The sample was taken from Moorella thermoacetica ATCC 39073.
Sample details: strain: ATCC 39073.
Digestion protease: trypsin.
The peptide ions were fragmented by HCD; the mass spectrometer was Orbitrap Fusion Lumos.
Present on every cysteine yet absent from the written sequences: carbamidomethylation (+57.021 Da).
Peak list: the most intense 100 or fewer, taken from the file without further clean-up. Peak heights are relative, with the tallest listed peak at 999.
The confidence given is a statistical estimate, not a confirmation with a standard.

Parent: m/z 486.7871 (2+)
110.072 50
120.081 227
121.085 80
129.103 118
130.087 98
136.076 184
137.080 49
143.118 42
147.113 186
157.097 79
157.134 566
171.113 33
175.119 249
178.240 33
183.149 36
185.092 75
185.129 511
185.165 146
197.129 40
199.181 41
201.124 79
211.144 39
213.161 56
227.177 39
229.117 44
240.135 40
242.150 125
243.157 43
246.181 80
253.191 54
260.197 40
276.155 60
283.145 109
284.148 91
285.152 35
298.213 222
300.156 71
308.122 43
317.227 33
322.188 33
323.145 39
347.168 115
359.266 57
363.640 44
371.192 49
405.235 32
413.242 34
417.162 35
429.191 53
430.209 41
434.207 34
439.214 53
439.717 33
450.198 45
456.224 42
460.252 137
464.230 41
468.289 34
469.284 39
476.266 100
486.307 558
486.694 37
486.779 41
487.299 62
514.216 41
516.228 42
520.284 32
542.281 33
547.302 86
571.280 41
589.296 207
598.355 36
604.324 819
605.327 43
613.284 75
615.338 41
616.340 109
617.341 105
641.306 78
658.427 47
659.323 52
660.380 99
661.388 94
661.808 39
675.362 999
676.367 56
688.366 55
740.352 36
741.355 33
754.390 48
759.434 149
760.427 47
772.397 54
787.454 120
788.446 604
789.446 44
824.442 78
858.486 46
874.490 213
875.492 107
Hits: {"ALLAGAAMVR": "99%"}
Elemental formula: C42H77N13O11S | Bond coverage: 6 of 9 | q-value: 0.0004 | Measured neutral mass: 971.560 Da | Stretches of unproven order: A1-L2, A7-V9
Marked peaks: {"157.134": "a2", "175.119": "y1", "185.129": "b2", "199.181": "internal-LL-CO", "227.177": "internal-LL", "242.150": "internal-LAG", "298.213": "b3", "476.266": "y4", "547.302": "y5", "604.324": "y6", "605.327": "y6 iso1", "675.362": "y7", "676.367": "y7 iso1", "788.446": "y8", "789.446": "y8 iso1"}
Apparently also in the isolation window: IAHSYSLVELGDR/3 at m/z 487.26, with b3 322.188, y3 347.168, y4 460.252, y5 589.296, y6 688.366, b7 772.397